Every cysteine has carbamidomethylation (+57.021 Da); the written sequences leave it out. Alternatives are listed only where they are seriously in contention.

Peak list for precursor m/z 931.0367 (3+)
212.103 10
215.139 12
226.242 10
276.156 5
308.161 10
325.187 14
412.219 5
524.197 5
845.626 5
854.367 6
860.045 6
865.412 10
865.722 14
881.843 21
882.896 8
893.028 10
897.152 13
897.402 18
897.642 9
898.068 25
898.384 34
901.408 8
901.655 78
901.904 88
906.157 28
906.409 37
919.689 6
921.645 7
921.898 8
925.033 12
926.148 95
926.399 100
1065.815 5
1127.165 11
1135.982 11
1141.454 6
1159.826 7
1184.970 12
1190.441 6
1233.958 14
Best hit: NPLSYDTQGRDSSVEEES(+79.97)EHS(+79.97)HK
P(correct): 15%
Could also be: NPLSYDTQGRDSS(+79.97)VEEESEHS(+79.97)HK (10%); NPLSYDTQGRDS(+79.97)SVEEESEHS(+79.97)HK (10%); NPLSYDT(+79.97)QGRDSSVEEESEHS(+79.97)HK (5%)
Fragment ions (best match): b2 212.10, b3-NH3 308.16, b3 325.19, b4 412.22, b8-H2O 901.41, p-H2O³⁺ 925.03, y19-H3PO4²⁺ 1141.45, y20-H3PO4²⁺ 1184.97, y19²⁺ 1190.44, y20²⁺ 1233.96

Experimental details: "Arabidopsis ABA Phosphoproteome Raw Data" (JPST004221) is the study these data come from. Sample source (organism): Arabidopsis thaliana. Recorded for this sample: strain: Col-0; genotype: wild type; material: shoot; treatment: abscisic acid (ABA); dose: 50 µM; time: 90 min; extract: phosphopeptide enrichment (HAMMOC). The protease used was trypsin. Acquired on Q Exactive with HCD.